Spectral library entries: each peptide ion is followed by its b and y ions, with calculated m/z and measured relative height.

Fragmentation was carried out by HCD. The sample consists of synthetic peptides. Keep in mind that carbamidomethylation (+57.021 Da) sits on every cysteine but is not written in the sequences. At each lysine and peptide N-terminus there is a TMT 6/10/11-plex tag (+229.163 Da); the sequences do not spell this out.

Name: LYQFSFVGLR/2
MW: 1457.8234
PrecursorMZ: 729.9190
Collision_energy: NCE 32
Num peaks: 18
175.1190 76 y1
288.2030 3 y2
343.2543 99 b1
345.2245 12 y3
444.2929 8 y4
506.3176 40 b2
591.3613 8 y5
634.3762 37 b3
678.3933 20 y6
781.4446 22 b4
825.4617 30 y7
868.4766 34 b5
953.5203 37 y8
1015.5450 43 b6
1114.6134 32 b7
1116.5836 100 y9
1171.6349 37 b8
1284.7190 20 b9

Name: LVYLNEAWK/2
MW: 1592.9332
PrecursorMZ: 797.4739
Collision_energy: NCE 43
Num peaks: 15
343.2543 100 b1
376.2757 41 y1
442.3227 57 b2
562.3550 20 y2
605.3860 28 b3
633.3922 13 y3
718.4701 9 b4
762.4348 4 y4
832.5130 8 b5
876.4777 6 y5
961.5556 9 b6
989.5618 4 y6
1032.5928 4 b7
1152.6251 3 y7
1251.6935 1 y8

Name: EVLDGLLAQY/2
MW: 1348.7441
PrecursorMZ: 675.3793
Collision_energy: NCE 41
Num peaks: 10
182.0812 8 y1
310.1397 1 y2
359.2128 18 b1
458.2812 21 b2
571.3653 14 b3
686.3922 38 b4
743.4137 100 b5
856.4977 60 b6
969.5818 9 b7
1040.6189 2 b8

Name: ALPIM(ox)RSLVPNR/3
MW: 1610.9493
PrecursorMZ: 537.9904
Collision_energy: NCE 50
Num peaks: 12
145.0846 2 y2^2
175.1190 53 y1
289.1619 3 y2
301.2073 70 b1
386.2146 32 y3
414.2914 100 b2
421.2538 3 y7^2
485.2831 10 y4
511.3441 7 b3
598.3671 12 y5
624.4282 13 b4
685.3992 15 y6

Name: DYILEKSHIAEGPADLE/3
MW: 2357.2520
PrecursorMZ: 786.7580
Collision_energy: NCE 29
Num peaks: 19
148.0604 12 y1
261.1445 14 y2
345.1971 10 b1
508.2605 5 b2
544.2613 12 y5
601.2828 14 y6
610.8682 17 b6^2
621.3445 7 b3
654.3842 26 b7^2
722.9136 100 b8^2
730.3254 2 y7
734.4286 2 b4
779.4557 74 b9^2
814.9742 55 b10^2
863.4712 5 b5
879.4955 64 b11^2
908.0063 40 b12^2
992.0512 7 b14^2
1049.5647 33 b15^2